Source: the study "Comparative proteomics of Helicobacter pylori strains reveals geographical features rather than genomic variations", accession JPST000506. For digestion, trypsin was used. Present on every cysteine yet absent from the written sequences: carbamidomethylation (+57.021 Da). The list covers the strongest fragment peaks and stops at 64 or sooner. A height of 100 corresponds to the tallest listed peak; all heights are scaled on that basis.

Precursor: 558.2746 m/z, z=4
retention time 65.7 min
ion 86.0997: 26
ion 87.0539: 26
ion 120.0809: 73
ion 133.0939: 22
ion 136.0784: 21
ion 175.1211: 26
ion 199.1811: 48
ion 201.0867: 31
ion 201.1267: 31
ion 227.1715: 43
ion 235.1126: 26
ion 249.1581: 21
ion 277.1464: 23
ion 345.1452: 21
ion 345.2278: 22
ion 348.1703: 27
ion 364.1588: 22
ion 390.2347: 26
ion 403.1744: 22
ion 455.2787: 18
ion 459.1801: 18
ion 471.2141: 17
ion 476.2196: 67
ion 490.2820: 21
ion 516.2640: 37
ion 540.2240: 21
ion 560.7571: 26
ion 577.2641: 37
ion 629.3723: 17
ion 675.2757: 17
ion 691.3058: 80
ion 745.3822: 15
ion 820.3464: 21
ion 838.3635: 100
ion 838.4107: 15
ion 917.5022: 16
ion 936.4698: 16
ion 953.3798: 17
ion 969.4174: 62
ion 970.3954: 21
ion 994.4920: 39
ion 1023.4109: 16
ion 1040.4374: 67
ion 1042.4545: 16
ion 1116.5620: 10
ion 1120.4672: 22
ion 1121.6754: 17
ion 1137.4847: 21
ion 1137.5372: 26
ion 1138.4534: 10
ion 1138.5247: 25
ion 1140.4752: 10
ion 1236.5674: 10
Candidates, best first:
  IIYLGSFAEVPAMFNTWDR, 99%
PTMs: none | Chemical formula: C105H152N24O28S | Calculated monoisotopic mass: 2229.0929 Da | Intensity explained: 51% | Bonds covered: 11 of 18 | Observed mass: 2229.069 Da
Peak annotations:
175.1211 → y1
476.2196 → y3
577.2641 → y4
691.3058 → y5
838.3635 → y6
969.4174 → y7
1040.4374 → y8
1137.4847 → y9
1236.5674 → y10
227.1715 → b2
390.2347 → b3
1023.4109 → y8-NH3
1120.4672 → y9-NH3
629.3723 → b6-H2O
199.1811 → a2
87.0539 → Imm-N
120.0809 → Imm-F
136.0784 → Imm-Y